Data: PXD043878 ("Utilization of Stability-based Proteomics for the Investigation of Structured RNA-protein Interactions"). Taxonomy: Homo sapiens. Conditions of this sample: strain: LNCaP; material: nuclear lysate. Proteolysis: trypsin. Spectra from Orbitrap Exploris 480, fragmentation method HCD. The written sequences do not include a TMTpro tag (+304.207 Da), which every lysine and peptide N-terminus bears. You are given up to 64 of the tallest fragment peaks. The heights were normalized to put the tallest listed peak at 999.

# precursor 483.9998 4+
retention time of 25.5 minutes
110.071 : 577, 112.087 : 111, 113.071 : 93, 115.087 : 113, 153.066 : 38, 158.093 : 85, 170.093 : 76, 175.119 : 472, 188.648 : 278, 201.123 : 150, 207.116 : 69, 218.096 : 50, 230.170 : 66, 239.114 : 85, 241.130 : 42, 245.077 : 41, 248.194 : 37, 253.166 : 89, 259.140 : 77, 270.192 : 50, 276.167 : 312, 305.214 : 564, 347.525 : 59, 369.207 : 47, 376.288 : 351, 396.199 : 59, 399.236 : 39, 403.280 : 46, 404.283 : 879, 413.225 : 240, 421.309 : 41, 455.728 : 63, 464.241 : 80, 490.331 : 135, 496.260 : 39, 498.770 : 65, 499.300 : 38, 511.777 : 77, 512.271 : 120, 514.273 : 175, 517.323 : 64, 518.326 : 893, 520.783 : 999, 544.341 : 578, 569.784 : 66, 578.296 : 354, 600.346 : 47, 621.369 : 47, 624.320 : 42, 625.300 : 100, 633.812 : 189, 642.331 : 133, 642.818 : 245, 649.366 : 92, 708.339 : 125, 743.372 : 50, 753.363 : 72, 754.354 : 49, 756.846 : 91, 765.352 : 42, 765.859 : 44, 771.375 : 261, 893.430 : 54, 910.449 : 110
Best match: VNMEDLREQTHTR (prob. 0.99)
Mods: only the fixed ones
Chemical formula: C73[13C]7H134N24[15N]2O27S
Calculated monoisotopic mass: 1931.9808 Da
Error: -5.5 ppm
Matched intensity: 81%
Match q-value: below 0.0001
Neutral mass: 1931.970 Da
Residues whose order the peaks leave open: none
What each peak is:
y8++	520.783
b2	518.326
b1	404.283
H immonium	110.071
cleaved tag	305.214
y1	175.119
y9++	578.296
a1	376.288
y2	276.167
y6	771.375
y10++	642.818
y3	413.225
y10-H2O++	633.812
y4	514.273
a2	490.331
y5	642.331
y11++	708.339
y8-NH3++	512.271
R-NH3 immonium	112.087
y7-NH3	910.449
y5-NH3	625.300
b3	649.366
y12-NH3++	756.846
int TH	239.114
y1-NH3	158.093
y7++	464.241
y2-NH3	259.140
y8-H2O++	511.777
y6-H2O	753.363
y3++	207.116
y9-NH3++	569.784
y7-NH3++	455.728
y8+++	347.525
y3-NH3	396.199
b5	893.430
int LR	270.192
y6-NH3	754.354
a3	621.369
y5-H2O	624.320
int ED	245.077
y4-H2O	496.260
int LRE	399.236